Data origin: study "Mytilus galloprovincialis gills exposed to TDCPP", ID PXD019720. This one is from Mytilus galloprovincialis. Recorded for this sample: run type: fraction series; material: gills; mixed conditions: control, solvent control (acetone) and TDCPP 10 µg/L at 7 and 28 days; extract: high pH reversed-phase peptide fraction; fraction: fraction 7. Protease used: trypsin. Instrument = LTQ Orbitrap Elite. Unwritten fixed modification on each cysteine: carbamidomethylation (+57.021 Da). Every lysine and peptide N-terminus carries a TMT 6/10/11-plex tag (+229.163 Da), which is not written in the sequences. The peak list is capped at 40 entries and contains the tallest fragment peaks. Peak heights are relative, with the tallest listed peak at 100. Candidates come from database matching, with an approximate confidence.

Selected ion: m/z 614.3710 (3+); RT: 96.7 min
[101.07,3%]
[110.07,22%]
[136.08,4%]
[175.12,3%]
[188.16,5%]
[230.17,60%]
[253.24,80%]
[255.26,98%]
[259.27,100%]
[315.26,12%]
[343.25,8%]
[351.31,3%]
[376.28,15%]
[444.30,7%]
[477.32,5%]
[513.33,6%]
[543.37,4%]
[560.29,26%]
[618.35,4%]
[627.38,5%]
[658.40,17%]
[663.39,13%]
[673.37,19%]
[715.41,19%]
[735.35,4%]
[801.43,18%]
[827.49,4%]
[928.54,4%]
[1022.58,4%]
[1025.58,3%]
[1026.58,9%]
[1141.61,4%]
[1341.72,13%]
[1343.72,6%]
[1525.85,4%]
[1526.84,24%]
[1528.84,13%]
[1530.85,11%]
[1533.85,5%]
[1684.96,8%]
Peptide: ITVDYKGETK
Estimated probability: 0.90
Formula: C75[13C]12H144N15[15N]3O24
Precursor error: -0.2 ppm
Share of listed intensity explained: 22%
Bonds covered: 7 of 9
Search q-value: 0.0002
Protein: Heat shock cognate 71 (hsc71, Q3LF65)
Species: Mytilus galloprovincialis
Residues whose order the peaks leave open: Y5-K6, G7-E8
What each peak is:
ion	m/z
imm Y	136.08
tag ion	230.17
a1	315.26
b1	343.25
y1	376.28
b2	444.30
y2	477.32
b3	543.37
b4	658.40
y4	663.39
Probably mixed in: SNELQLTSLNHK (3+, m/z 614.69): y2 513.33, b3 560.29, y3 627.38, b4 673.37, b5 801.43, y5 827.49, y6 928.54, y11 1525.85